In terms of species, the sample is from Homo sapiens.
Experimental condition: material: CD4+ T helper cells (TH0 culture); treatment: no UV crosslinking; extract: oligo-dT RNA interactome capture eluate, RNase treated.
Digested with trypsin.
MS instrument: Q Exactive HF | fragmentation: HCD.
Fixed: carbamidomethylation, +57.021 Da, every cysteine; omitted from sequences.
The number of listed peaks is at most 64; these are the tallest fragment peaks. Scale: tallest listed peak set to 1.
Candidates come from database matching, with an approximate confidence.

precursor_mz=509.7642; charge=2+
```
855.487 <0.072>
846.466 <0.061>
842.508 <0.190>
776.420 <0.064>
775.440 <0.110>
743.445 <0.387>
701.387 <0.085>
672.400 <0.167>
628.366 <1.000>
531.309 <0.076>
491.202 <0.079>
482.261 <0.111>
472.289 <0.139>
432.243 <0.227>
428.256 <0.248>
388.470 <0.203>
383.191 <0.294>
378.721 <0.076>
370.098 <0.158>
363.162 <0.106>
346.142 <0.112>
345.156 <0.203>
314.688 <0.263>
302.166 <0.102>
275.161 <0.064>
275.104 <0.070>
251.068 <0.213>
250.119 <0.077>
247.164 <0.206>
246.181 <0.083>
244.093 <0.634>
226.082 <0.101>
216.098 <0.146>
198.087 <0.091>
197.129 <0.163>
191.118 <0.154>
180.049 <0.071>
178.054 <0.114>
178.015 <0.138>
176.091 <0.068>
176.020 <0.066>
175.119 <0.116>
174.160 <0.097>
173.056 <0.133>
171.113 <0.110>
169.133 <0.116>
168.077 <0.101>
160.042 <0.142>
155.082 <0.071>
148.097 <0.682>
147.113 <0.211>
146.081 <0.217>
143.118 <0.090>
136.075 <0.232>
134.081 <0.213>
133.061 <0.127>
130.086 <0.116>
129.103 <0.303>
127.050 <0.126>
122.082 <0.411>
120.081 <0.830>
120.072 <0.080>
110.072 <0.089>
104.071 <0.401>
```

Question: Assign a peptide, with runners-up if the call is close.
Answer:
- GDAFPVGEVK: 0.99

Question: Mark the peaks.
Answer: 628.366 -> y6, 120.081 -> imm F, 244.093 -> b3, 129.103 -> y1-H2O, 383.191 -> int(PVGE), 314.688 -> y6++, 432.243 -> y4, 147.113 -> y1, 216.098 -> a3, 173.056 -> b2, 130.086 -> y1-NH3, 482.261 -> int(PVGEV), 775.440 -> y7, 226.082 -> b3-H2O, 246.181 -> y2, 531.309 -> y5, 846.466 -> y8

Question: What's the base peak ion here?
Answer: m/z 628.366 corresponds to y6, i.e. the last 6 residues (PVGEVK), charge 1+.

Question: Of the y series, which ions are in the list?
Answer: y1, y2, y4, y5, y6, y7 and y8.

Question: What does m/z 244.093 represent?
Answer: m/z 244.093: b3, the first 3 residues (GDA), charge 1+.